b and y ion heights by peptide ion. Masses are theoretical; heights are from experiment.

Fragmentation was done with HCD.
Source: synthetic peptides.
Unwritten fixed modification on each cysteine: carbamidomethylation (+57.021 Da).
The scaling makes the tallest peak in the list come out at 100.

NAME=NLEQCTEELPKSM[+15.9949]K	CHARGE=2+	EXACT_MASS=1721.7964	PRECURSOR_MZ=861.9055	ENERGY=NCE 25
606.3279 | 100 = y5
748.3420 | 47 = y12²⁺
228.1343 | 38 = b2
1238.5756 | 35 = y10
683.8207 | 26 = y11²⁺
1078.5449 | 26 = y9
719.4120 | 25 = y6
357.1768 | 24 = b3
1117.4830 | 24 = b9
1366.6342 | 24 = y11
381.1802 | 20 = y3
1004.3989 | 18 = b8
804.8840 | 16 = y13²⁺
848.4546 | 16 = y7
485.2354 | 13 = b4
977.4972 | 13 = y8
1495.6768 | 13 = y12
645.2661 | 8 = b5
147.1128 | 7 = y1
294.1482 | 7 = y2
875.3564 | 7 = b7
509.2752 | 3 = y4
1429.6627 | 3 = b12
END

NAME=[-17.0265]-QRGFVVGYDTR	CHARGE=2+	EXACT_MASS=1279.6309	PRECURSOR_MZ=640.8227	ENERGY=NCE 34
276.1666 | 100 = y2
1005.4789 | 52 = b9
611.2784 | 9 = y5
175.1190 | 7 = y1
268.1404 | 7 = b2
710.3468 | 7 = y6
670.3671 | 5 = b6
1013.5051 | 5 = y9
571.2987 | 3 = b5
727.3886 | 3 = b7
809.4152 | 3 = y7
890.4519 | 2 = b8
325.1619 | 1 = b3
END

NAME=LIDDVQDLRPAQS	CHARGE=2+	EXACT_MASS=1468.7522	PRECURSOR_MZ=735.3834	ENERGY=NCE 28
402.1983 | 100 = y4
671.3835 | 84 = y6
1068.5684 | 77 = b9
558.2994 | 67 = y5
786.4105 | 51 = y7
914.4690 | 42 = y8
234.1084 | 30 = y2
799.3832 | 13 = b7
227.1754 | 12 = b2
1236.6583 | 11 = b11
682.8621 | 10 = b12²⁺
342.2024 | 9 = b3
556.2977 | 7 = b5
305.1456 | 4 = y3
457.2293 | 4 = b4
912.4673 | 4 = b8
106.0499 | 3 = y1
END

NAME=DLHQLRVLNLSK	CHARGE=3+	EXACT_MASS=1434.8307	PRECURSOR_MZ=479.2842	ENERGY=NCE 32
604.3671 | 100 = y10²⁺
545.3118 | 74 = b9²⁺
535.8376 | 50 = y9²⁺
147.1128 | 31 = y1
234.1448 | 28 = y2
488.2903 | 26 = b8²⁺
431.7483 | 24 = b7²⁺
366.1772 | 21 = b3
471.8084 | 17 = y8²⁺
382.2141 | 13 = b6²⁺
1089.6163 | 13 = b9
601.8538 | 12 = b10²⁺
942.6095 | 8 = y8
494.2358 | 7 = b4
461.2718 | 6 = y4
862.4894 | 6 = b7
975.5734 | 6 = b8
229.1183 | 5 = b2
1070.6681 | 5 = y9
347.2289 | 4 = y3
574.3559 | 4 = y5
645.3699 | 4 = b11²⁺
415.2664 | 3 = y7²⁺
673.4243 | 3 = y6
763.4210 | 3 = b6
607.3198 | 2 = b5
660.9092 | 2 = y11²⁺
END

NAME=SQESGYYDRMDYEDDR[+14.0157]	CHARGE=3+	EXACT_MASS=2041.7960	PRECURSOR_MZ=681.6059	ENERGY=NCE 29
914.3600 | 100 = y14²⁺
849.8387 | 64 = y13²⁺
216.0979 | 43 = b2
806.3226 | 27 = y12²⁺
304.1616 | 16 = y2
696.2803 | 15 = y10²⁺
345.1405 | 9 = b3
557.2351 | 9 = y8²⁺
189.1346 | 7 = y1
777.8119 | 7 = y11²⁺
711.2944 | 5 = y5
614.7486 | 4 = y9²⁺
826.3214 | 1 = y6
END

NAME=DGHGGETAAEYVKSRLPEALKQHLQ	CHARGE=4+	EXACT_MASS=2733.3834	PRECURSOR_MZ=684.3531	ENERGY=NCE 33
147.0764 | 100 = y1
774.4545 | 54 = y13²⁺
310.1146 | 36 = b3
823.9886 | 35 = y14²⁺
260.1605 | 30 = y2
710.4070 | 28 = y12²⁺
905.5203 | 27 = y15²⁺
925.3646 | 27 = b10
796.3220 | 24 = b9
725.2849 | 23 = b8
809.0993 | 22 = y22³⁺
604.0160 | 21 = y15³⁺
397.2194 | 17 = y3
654.2478 | 14 = b7
970.0416 | 12 = y16²⁺
367.1360 | 11 = b4
863.4454 | 11 = b24³⁺
653.3729 | 10 = y5
694.3882 | 10 = y18³⁺
1088.4280 | 10 = b11
670.7092 | 9 = y17³⁺
1005.5602 | 9 = y17²⁺
1041.0787 | 8 = y18²⁺
363.1461 | 7 = b8²⁺
398.6646 | 7 = b9²⁺
463.1859 | 7 = b10²⁺
525.2780 | 7 = y4
532.2984 | 7 = y9²⁺
549.6616 | 7 = y14³⁺
553.2001 | 7 = b6
825.7507 | 7 = b23³⁺
419.2507 | 6 = y7²⁺
516.6387 | 6 = y13³⁺
520.2463 | 6 = b15³⁺
790.0922 | 5 = y21³⁺
836.4079 | 5 = b16²⁺
327.6275 | 3 = b7²⁺
424.1575 | 3 = b5
557.9410 | 3 = b16³⁺
737.3782 | 3 = b21³⁺
END

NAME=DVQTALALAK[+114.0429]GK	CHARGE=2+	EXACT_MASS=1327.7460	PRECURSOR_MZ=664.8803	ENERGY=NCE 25
814.5145 | 100 = y7
701.4304 | 90 = y6
986.5993 | 72 = y9
885.5516 | 60 = y8
517.3093 | 48 = y4
630.3933 | 47 = y5
557.8326 | 40 = y10²⁺
343.1612 | 31 = b3
699.3672 | 27 = b7
515.2460 | 26 = b5
446.2722 | 25 = y3
628.3301 | 25 = b6
444.2089 | 23 = b4
215.1026 | 20 = b2
204.1343 | 19 = y2
1114.6578 | 17 = y10
812.4512 | 14 = b8
883.4883 | 9 = b9
1125.6262 | 4 = b10
147.1128 | 3 = y1
1182.6477 | 2 = b11
END

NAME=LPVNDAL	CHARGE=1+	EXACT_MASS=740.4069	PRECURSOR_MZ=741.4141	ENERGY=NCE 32
211.1441 | 100 = b2
628.3301 | 90 = y6
539.2824 | 68 = b5
610.3195 | 43 = b6
310.2125 | 41 = b3
424.2554 | 35 = b4
432.2089 | 18 = y4
203.1390 | 8 = y2
531.2773 | 4 = y5
132.1019 | 3 = y1
318.1660 | 3 = y3
END

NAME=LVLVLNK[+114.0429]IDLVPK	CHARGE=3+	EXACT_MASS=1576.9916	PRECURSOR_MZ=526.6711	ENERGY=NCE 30
244.1656 | 100 = y2
213.1598 | 75 = b2
683.4268 | 41 = y11²⁺
577.3506 | 36 = y9²⁺
684.4291 | 24 = y6
571.3450 | 21 = y5
1153.6940 | 18 = y9
1040.6099 | 17 = y8
1122.6881 | 16 = b9
326.2438 | 15 = b3
520.8086 | 11 = y8²⁺
343.2340 | 10 = y3
626.8848 | 10 = y10²⁺
926.5670 | 8 = y7
732.9611 | 6 = y12²⁺
147.1128 | 5 = y1
425.3122 | 5 = b4
456.3181 | 5 = y4
463.7871 | 4 = y7²⁺
894.5771 | 3 = b7
END

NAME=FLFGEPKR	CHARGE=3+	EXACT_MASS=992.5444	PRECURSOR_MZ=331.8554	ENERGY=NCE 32
586.3307 | 100 = y5
400.2667 | 77 = y3
175.1190 | 32 = y1
733.3992 | 25 = y6
200.6370 | 13 = y3²⁺
529.3093 | 12 = y4
303.2139 | 11 = y2
367.2032 | 11 = y6²⁺
293.6690 | 7 = y5²⁺
261.1598 | 4 = b2
END

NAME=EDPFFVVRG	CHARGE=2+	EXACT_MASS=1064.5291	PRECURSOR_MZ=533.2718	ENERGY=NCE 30
411.2371 | 100 = y7²⁺
577.3456 | 75 = y5
430.2773 | 38 = y4
821.4669 | 30 = y7
724.4141 | 29 = y6
331.2088 | 18 = y3
245.0768 | 10 = b2
232.1404 | 6 = y2
342.1296 | 2 = b3
362.7107 | 2 = y6²⁺
468.7505 | 2 = y8²⁺
489.1980 | 1 = b4
END